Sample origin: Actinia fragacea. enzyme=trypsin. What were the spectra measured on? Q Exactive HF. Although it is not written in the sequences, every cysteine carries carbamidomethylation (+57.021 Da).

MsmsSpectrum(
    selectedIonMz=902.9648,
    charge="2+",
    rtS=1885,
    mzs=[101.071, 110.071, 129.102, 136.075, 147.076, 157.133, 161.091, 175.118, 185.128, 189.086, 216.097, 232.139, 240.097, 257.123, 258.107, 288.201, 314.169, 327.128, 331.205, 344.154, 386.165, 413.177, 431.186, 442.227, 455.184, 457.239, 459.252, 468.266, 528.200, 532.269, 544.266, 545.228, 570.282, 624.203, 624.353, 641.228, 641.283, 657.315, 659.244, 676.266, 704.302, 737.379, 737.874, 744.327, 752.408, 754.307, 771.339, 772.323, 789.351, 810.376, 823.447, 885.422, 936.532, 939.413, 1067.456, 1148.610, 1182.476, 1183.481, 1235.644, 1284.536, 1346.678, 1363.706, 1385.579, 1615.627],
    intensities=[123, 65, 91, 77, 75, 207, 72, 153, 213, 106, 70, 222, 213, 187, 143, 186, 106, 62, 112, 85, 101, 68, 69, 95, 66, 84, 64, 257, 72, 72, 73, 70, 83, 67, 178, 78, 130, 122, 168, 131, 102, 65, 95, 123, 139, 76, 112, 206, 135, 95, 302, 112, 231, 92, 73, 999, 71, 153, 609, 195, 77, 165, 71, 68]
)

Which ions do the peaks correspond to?
101.071 immonium Q, 110.071 immonium H, 157.133 a2, 175.118 y1, 185.128 b2, 216.097 int(QS), 232.139 y2, 240.097 int(EQ-H2O), 257.123 int(QQ), 258.107 int(EQ), 314.169 b3, 331.205 y3, 344.154 int(QQS), 386.165 int(EQQ), 442.227 b4, 468.266 y4, 570.282 b5, 624.353 y6, 657.315 b6, 737.379 y14-H2O^2+, 737.874 y14-H2O^2+ 13C, 752.408 y7, 823.447 y8, 936.532 y9, 1148.610 y11, 1235.644 y12, 1346.678 y13-NH3, 1363.706 y13

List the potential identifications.
AIEQQSPDIAQGVHVGR, very strong